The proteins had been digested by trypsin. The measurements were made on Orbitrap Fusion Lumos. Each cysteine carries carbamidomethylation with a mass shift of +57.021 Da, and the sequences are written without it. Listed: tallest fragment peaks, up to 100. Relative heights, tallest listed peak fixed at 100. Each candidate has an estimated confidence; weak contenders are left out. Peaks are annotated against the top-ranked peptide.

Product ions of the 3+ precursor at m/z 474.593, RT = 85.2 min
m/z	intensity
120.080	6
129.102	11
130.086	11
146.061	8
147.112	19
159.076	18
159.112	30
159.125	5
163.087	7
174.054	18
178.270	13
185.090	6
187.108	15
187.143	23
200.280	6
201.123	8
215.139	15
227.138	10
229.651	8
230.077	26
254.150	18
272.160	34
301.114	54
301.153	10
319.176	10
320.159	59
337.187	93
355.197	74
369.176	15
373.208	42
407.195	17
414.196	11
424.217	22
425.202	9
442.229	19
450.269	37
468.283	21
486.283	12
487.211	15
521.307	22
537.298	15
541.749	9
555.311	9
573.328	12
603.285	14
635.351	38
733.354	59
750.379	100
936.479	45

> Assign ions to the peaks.
y_1 = 147.112; y_2 = 337.187; y_3 = 450.269; y_4 = 521.307; y_5 = 635.351; y_6 = 750.379; y_8 = 936.479; b_2 = 159.076; b_3 = 272.160; b_4 = 373.208; b_6 = 573.328; y_1-H2O = 129.102; y_1-NH3 = 130.086; y_2-H2O = 319.176; y_2-NH3 = 320.159; y_6-NH3 = 733.354; b_3-H2O = 254.150; b_4-H2O = 355.197; b_5-H2O = 468.283; b_6-H2O = 555.311; SV-CO internal = 159.112; SV internal = 187.108; LT-CO internal = 187.143; IS internal = 201.123; LT internal = 215.139; DN internal = 230.077; DNA internal = 301.114; DNAI internal = 414.196

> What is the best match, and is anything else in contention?
  TGLTISVDNAIW(kyn)K 0.90

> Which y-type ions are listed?
y1, y2, y3, y4, y5, y6 and y8.

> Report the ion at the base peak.
The peak at m/z 750.379 is assigned to y_6, which represents the last 6 residues (DNAIWK), charge 1+.